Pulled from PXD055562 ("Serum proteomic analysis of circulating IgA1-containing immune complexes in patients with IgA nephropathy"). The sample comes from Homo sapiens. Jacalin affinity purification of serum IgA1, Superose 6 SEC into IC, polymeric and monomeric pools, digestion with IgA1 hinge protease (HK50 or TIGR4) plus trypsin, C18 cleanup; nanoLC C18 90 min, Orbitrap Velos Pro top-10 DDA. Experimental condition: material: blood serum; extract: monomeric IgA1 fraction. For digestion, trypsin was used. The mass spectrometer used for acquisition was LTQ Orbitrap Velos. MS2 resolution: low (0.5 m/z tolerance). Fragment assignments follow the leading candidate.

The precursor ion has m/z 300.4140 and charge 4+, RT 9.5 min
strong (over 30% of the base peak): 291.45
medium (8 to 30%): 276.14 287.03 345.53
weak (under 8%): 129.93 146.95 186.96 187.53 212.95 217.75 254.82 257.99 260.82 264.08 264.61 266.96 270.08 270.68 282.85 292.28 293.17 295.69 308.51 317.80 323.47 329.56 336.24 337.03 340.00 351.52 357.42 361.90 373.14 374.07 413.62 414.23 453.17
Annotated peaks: -
Likeliest peptide: none found